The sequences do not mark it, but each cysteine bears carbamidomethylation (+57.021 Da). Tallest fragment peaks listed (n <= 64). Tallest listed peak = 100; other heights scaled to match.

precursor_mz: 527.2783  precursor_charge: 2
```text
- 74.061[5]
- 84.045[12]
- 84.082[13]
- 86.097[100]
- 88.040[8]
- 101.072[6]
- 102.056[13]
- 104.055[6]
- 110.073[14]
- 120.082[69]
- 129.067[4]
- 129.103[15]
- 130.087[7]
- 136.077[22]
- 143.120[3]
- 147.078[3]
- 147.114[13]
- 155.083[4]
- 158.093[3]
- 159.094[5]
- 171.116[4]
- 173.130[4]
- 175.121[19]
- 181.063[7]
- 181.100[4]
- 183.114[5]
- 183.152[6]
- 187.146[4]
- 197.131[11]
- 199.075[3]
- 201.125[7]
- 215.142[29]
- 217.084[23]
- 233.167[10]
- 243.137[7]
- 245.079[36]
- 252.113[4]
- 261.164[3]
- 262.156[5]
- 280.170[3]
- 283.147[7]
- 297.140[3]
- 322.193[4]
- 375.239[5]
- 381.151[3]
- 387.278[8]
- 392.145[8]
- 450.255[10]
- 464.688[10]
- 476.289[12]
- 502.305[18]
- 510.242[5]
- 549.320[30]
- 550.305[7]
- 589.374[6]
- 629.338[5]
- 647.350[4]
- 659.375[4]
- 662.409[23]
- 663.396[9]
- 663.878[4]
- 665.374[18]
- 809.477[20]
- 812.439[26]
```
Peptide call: DEFLVQFR - 99%
Modified residues: none | Formula: C49H72N12O14 | Calculated mass: 1052.5291 Da | Precursor error: +12.3 ppm | Matched intensity: 51% | Protein match: Unconventional myosin-Ib (MYO1B, O43795) | Measured neutral mass: 1052.542 Da | Cleavage: one end was not made by the enzyme | Order not fixed by the main ion series: D1-E2
Interpreted peaks:
84.045 → immonium E-H2O
86.097 → immonium L/I
88.040 → a1
101.072 → immonium Q
102.056 → immonium E
120.082 → immonium F
158.093 → y1-NH3
175.121 → y1
217.084 → a2
233.167 → int(FL-CO)
245.079 → b2
261.164 → int(FL)
322.193 → y2
450.255 → y3
549.320 → y4
662.409 → y5
809.477 → y6

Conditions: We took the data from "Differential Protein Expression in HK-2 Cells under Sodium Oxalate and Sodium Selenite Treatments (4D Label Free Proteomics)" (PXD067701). Taxonomy: Homo sapiens. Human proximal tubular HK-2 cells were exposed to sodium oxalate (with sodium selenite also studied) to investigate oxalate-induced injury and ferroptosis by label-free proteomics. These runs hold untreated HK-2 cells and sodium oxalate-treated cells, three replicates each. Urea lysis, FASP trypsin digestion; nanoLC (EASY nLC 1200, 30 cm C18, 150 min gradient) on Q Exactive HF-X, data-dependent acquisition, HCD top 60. Sample conditions: strain: HK-2; material: cells. The peptides result from digestion with trypsin. The experiment used HCD for fragmentation.